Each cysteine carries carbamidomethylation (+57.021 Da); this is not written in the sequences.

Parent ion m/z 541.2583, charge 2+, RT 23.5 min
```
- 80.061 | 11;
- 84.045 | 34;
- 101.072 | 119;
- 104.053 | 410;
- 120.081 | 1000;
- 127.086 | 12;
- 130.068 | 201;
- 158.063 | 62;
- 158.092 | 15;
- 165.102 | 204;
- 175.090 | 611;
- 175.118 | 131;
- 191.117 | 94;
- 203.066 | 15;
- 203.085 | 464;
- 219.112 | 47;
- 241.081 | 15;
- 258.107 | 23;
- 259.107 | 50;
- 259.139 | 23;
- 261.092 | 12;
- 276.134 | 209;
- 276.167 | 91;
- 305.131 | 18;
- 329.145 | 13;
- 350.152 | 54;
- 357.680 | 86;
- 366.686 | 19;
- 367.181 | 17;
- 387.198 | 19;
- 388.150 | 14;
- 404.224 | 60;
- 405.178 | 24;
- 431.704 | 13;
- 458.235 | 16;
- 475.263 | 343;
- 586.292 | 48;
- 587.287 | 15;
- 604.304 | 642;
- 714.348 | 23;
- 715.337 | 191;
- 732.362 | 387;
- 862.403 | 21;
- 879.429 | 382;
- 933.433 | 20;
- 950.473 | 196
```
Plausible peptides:
* MAFQEAQTR 99%
Modifications: none
Molecular formula: C45H72N14O15S
Theoretical neutral mass: 1080.5022 Da
Bonds covered: 8 of 8
From protein: Thioesterase domain protein (MXAN_2590, Q1D964)
Neutral mass: 1080.502 Da
Order not fixed by the main ion series: none
Annotation:
175.118,y1+
276.167,y2+
404.224,y3+
475.263,y4+
604.304,y5+
732.362,y6+
366.686,y6++
879.429,y7+
950.473,y8+
203.085,b2+
350.152,b3+
158.092,y1-NH3+
259.139,y2-NH3+
387.198,y3-NH3+
458.235,y4-NH3+
586.292,y5-H2O+
714.348,y6-H2O+
715.337,y6-NH3+
357.680,y6-H2O++
862.403,y7-NH3+
431.704,y7-NH3++
933.433,y8-NH3+
175.090,a2+
191.117,internal-AF-CO
219.112,internal-AF
258.107,internal-QE
276.134,internal-FQ
329.145,internal-QEA
405.178,internal-FQE
84.045,Imm-E-H2O
101.072,Imm-Q
104.053,Imm-M
120.081,Imm-F

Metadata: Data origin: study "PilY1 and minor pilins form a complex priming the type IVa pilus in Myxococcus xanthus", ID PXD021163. Sample source (organism): Myxococcus xanthus DK 1622. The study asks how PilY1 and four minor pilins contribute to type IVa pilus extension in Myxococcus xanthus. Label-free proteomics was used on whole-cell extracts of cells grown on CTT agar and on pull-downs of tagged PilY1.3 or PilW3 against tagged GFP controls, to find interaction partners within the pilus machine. Cells lysed in 2% SLS at 95 °C, reduced (TCEP), alkylated (iodoacetamide), acetone precipitated, trypsin digested, C18 desalted; nanoLC C18 120 min gradient on Q Exactive Plus, data-dependent MS/MS, label-free quantification (iBAQ). Sample conditions: strain: DK1622 derivative. Digestion: trypsin.